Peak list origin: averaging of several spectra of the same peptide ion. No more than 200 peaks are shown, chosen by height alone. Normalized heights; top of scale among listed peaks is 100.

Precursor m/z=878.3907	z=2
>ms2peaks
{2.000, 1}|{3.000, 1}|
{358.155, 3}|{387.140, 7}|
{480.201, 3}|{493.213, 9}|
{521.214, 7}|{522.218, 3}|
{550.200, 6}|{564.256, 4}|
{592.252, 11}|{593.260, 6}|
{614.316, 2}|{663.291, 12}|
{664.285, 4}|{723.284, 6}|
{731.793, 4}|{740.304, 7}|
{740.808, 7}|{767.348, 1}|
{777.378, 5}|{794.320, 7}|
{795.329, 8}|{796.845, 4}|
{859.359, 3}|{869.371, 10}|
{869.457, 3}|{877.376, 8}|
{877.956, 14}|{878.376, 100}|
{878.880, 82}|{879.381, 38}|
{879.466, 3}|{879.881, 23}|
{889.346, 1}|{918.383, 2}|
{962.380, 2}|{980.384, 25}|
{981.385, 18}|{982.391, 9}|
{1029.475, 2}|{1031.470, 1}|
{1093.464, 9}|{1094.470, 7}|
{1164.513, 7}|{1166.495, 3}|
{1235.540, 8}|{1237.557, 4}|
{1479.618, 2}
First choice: YLN[+0.9840]EAALGEANEDAM[+15.9949]K (confident, 99%)
Mods: deamidation on N3 and oxidation on M15
Explained intensity: 88%
Bond coverage: 9 of 15
From protein: Ribulose bisphosphate carboxylase/oxygenase activase, chloroplastic (RCA1, Q9ZT00)
Position in protein: 412-427
Stretches of unproven order: N3-E4, G8-E9, N11-E12, D13-K16
Peak assignments:
* 878.376 = precursor²⁺
* 878.880 = precursor²⁺ M+1
* 879.381 = precursor²⁺ M+2
* 980.384 = y9
* 879.881 = precursor²⁺ M+3
* 981.385 = y9 M+1
* 663.291 = b6
* 592.252 = b5
* 869.371 = precursor-H2O²⁺
* 982.391 = y9 M+2
* 493.213 = a4
* 1093.464 = y10
* 1235.540 = y12
* 521.214 = b4
* 387.140 = N[+0.9840]EAA internal
* 1164.513 = y11
* 794.320 = y7
* 740.304 = y14²⁺
* 740.808 = y14²⁺ M+1
* 1094.470 = y10 M+1
* 593.260 = b5 M+1
* 723.284 = y6
* 796.845 = y15²⁺
* 564.256 = a5
* 664.285 = b6 M+1
* 731.793 = y14-NH3²⁺
* 480.201 = y4
* 522.218 = b4 M+1
* 859.359 = y8-CH4SO
* 358.155 = LN[+0.9840]E internal
* 962.380 = y9-H2O
* 1479.618 = y14
* 1029.475 = y10-CH4SO

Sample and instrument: Sample source (organism): Zea mays. The fragmentation method was CID.